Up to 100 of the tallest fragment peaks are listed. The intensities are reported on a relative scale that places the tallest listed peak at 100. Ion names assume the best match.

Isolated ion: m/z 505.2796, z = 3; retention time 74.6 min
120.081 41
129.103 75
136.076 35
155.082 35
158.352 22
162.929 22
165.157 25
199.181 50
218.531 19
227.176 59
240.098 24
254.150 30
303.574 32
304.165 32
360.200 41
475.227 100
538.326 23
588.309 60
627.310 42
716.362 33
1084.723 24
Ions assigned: 199.18 -> a2 | 227.18 -> b2 | 360.20 -> y3 | 475.23 -> y4 | 538.33 -> b5-H2O | 588.31 -> y5
Candidate: ILETVIEQLDANR 0.90
Chemical formula: C65H112N18O23; Monoisotopic mass: 1512.8148 Da; Mass error: +1.5 ppm

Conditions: The sample is from Bos taurus. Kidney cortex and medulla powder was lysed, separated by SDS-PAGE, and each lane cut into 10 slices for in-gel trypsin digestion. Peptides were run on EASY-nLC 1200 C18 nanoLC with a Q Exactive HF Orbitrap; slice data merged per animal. Conditions of this sample: strain: German Holstein; material: kidney cortex and medulla; medium: total mixed ration, 15% crude protein. Cleaved with trypsin. Measured on Q Exactive HF.